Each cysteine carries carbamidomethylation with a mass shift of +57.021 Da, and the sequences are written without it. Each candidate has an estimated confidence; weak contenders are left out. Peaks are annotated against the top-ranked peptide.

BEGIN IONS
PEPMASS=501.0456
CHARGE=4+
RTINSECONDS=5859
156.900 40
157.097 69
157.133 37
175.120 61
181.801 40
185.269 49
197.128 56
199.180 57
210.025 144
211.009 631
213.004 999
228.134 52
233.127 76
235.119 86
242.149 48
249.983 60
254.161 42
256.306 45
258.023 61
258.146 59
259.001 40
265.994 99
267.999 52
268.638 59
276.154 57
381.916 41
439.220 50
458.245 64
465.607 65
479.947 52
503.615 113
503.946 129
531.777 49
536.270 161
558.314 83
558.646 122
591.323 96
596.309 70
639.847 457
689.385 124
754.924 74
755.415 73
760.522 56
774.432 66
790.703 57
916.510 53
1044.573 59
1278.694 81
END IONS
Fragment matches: {"175.120": "y(1)", "689.385": "y(6)", "916.510": "y(8)", "1044.573": "y(9)", "591.323": "y(10)^2", "1278.694": "y(11)", "639.847": "y(11)^2", "774.432": "y(14)^2", "157.097": "b(2)", "228.134": "b(3)", "242.149": "int GAL"}
Suggested sequence: VGALLAVVPHQNISADKLR (prob. 99%)
Modified residues: none | Elemental formula: C89H153N27O25 | Mass error: +0.1 ppm | Intensity explained: 22% | Bonds covered: 9 of 18 | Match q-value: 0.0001 | Observed mass: 2000.153 Da | Stretches of unproven order: V1-G2, A6-V8, N12-I13, S14-L18

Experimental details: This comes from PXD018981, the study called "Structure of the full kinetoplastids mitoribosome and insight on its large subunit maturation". Species listed for the study: Leishmania tarentolae and Trypanosoma cruzi cruzi. Proteolytic enzyme: trypsin. MS used: Q Exactive.